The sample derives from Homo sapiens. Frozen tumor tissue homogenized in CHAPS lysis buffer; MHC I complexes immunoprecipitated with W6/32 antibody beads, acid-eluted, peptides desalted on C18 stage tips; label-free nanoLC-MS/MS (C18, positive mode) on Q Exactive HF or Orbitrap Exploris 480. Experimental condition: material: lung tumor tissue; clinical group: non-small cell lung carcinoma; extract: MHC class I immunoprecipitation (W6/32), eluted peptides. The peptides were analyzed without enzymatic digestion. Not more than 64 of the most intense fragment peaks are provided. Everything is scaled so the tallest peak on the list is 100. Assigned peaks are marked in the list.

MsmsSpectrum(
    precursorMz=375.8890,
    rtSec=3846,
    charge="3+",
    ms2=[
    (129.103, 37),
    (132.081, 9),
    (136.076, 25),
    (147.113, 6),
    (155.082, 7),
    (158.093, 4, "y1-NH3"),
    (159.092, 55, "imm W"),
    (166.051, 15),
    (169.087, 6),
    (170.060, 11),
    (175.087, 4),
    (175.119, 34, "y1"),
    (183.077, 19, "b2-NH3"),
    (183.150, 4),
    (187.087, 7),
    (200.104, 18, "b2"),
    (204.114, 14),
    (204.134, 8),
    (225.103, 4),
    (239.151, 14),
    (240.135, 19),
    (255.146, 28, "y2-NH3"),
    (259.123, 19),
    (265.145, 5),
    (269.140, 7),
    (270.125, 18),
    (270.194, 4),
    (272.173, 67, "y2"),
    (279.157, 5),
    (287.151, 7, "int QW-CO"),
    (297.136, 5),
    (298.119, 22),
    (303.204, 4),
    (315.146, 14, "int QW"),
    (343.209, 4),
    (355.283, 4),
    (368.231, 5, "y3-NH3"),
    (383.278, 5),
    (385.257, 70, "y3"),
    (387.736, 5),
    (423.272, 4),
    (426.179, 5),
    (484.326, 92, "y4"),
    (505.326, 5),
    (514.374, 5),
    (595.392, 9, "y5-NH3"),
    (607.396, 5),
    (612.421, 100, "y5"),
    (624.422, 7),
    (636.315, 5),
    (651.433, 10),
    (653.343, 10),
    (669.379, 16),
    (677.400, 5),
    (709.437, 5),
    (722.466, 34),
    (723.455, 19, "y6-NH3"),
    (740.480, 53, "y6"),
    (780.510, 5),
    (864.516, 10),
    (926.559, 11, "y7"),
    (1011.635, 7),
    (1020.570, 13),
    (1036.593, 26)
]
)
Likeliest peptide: AQWQKVLPR
Reliability: firm
Modifications: none
Formula: C52H84N16O12
Bond coverage: 7 of 8
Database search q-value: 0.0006
Species: Homo sapiens
Precursor neutral mass: 1124.645 Da
Residues whose order the peaks leave open: A1-Q2